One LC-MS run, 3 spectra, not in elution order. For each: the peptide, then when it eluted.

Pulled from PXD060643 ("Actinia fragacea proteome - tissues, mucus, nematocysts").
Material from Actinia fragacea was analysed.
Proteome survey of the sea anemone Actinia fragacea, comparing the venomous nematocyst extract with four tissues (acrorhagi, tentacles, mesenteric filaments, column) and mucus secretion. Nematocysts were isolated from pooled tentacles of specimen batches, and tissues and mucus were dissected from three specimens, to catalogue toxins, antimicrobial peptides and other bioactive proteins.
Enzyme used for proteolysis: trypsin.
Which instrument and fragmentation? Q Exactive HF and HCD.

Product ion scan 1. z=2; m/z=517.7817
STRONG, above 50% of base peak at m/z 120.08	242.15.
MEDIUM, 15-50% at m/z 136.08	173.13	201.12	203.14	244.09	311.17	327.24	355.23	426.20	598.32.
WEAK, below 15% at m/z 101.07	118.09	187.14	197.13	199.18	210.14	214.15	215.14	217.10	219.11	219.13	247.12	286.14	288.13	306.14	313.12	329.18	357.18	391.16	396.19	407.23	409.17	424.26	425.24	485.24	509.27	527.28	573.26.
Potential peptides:
- AGLIGDAFSLA (99%)
Fragment ions:
b3	242.15
imm F	120.08
y2	203.14
internal-SL-CO	173.13
internal-SL	201.12
a4	327.24
internal-GDA	244.09
b7	598.32
b4	355.23
prec-NH3^2+	509.27
b6	527.28
internal-IGD	286.14
internal-AFS-H2O	288.13
internal-IGDA	357.18
internal-AFS	306.14
a2	101.07
internal-AF	219.11
a3	214.15
internal-GDAF	391.16
RT (min): 75.7

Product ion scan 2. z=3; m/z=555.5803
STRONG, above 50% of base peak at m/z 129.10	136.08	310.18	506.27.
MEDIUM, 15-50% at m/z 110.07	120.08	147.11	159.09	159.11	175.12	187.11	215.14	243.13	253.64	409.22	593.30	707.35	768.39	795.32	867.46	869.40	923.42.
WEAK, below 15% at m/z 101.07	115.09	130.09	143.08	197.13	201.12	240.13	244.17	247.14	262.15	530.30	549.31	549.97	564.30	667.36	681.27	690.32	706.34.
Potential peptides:
- GGWNHENYNSPFSR (99%)
Fragment ions:
imm Y	136.08
y4	506.27
y5	593.30
imm W	159.09
y3	409.22
imm H	110.07
y4^2+	253.64
imm F	120.08
y6	707.35
y1	175.12
b7	795.32
y2	262.15
b6	681.27
y6-NH3	690.32
RT (min): 33.3

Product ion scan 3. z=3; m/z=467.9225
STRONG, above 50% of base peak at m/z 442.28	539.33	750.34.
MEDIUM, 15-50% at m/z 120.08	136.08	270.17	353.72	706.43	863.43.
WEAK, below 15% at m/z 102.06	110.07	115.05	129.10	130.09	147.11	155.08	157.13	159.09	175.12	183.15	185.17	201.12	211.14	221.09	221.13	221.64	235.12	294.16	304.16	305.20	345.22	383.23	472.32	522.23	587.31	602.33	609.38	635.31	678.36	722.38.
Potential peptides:
- YRDSLDLPPIGR (99%)
Fragment ions:
b6	750.34
y4	442.28
y5	539.33
y5^2+	270.17
imm Y	136.08
b7	863.43
y1	175.12
y4^2+	221.64
internal-LP-CO	183.15
b4	522.23
y3	345.22
internal-SL	201.12
internal-LP	211.14
b5	635.31
RT (min): 43.2